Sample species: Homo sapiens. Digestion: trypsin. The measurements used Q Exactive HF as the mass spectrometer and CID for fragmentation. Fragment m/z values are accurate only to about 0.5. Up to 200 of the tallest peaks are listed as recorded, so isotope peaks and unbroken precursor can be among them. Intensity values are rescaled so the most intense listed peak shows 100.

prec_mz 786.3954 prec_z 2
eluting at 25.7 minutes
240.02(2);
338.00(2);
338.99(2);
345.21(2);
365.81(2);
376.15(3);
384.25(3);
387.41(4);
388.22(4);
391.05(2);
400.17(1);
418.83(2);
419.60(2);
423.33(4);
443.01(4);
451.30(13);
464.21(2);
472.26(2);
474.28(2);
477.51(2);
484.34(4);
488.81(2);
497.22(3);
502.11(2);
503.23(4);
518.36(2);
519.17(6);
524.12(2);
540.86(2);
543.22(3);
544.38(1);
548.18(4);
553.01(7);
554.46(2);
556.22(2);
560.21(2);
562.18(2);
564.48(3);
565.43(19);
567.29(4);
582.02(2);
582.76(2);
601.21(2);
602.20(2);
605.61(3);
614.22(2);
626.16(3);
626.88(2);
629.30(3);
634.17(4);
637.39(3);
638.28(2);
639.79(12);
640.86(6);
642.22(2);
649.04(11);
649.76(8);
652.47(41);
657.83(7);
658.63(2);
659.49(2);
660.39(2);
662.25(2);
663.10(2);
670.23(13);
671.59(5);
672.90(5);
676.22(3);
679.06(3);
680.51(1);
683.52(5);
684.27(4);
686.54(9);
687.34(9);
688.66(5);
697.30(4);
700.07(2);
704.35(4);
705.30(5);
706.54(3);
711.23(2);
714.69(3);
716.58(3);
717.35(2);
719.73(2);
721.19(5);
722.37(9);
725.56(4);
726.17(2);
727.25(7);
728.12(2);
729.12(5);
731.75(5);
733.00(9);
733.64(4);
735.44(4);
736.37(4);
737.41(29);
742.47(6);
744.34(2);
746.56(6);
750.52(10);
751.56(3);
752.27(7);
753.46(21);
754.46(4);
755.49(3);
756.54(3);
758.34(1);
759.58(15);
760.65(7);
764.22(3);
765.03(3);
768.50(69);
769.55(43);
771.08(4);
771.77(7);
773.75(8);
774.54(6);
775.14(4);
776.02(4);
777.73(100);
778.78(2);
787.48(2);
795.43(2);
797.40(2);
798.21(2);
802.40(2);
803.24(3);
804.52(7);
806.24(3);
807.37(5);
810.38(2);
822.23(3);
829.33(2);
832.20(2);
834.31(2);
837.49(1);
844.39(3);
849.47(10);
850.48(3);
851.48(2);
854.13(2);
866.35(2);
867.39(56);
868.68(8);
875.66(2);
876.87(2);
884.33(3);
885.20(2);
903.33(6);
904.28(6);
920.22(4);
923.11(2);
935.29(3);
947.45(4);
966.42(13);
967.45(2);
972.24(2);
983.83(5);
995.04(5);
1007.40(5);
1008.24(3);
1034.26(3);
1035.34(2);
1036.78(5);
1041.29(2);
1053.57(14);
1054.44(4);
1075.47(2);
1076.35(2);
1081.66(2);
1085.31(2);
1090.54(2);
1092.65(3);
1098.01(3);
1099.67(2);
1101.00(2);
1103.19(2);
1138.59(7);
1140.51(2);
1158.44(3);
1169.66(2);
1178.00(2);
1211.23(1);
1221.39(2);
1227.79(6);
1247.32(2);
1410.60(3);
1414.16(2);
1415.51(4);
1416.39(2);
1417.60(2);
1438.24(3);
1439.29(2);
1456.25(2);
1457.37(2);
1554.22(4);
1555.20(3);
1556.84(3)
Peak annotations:
777.73: parent-H2O^2
867.39: y5
652.47: y3
753.46: y4
565.43: y2
1053.57: y7
966.42: y6
451.30: y1
649.04: y10-H2O^2
849.47: y5-H2O
722.37: y11^2
687.34: b7-H2O
903.33: b9-NH3
519.17: b5
1007.40: b10
705.30: b7
754.46: y4 isotope
1054.44: y7 isotope
735.44: y4-H2O
1008.24: b10 isotope
502.11: b5-NH3
1140.51: y8
240.02: b2-H2O
345.21: b3
967.45: y6 isotope
Rank 1: QESSSSVNTSNK[TMTpro] [0.99]
Mass error: +0.2 ppm
Backbone bonds with an ion: 10 of 11
From protein: Tyrosine-protein phosphatase non-receptor type 13 (PTPN13, Q12923)
Observed mass: 1570.776 Da
Stretches of unproven order: E2-S3